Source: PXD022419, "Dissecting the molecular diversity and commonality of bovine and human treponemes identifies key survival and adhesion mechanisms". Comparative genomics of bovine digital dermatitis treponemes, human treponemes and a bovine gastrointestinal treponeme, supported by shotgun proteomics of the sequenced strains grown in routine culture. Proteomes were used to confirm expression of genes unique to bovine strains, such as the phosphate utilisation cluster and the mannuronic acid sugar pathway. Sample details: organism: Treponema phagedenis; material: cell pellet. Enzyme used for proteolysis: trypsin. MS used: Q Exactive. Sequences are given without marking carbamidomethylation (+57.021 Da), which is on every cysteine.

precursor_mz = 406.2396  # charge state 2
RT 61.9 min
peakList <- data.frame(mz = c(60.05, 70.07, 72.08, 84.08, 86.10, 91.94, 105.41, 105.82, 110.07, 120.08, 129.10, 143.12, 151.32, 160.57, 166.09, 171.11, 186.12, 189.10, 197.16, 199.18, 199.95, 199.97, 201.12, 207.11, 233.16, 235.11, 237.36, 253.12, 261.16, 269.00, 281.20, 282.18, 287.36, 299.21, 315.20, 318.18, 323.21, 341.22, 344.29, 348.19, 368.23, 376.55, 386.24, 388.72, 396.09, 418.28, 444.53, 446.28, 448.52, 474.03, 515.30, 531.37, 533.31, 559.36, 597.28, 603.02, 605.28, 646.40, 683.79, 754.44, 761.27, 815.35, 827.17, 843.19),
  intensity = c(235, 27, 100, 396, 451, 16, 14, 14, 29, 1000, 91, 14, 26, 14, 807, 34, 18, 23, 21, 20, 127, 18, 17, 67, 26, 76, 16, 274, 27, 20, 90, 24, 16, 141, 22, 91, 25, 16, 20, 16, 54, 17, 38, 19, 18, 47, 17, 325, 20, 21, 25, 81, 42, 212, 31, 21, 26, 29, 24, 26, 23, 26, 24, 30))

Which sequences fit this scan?
1) KGIFLSF 95%

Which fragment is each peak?
imm. S: 60.05
imm. K-NH3: 84.08
imm. L/I: 86.10
imm. F: 120.08
int GI-CO: 143.12
y1: 166.09
int GI: 171.11
b2: 186.12
int LS: 201.12
int IF-CO: 233.16
y2-H2O: 235.11
y2: 253.12
int IF: 261.16
b3-H2O: 281.20
b3-NH3: 282.18
b3: 299.21
int GIF: 318.18
y3-H2O: 348.19
a4: 418.28
b4: 446.28
a5: 531.37
b5: 559.36
b6: 646.40

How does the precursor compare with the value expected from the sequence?
The error is +0.8 ppm relative to the theoretical m/z of 406.2393.

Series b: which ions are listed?
b2, b3, b4, b5 and b6.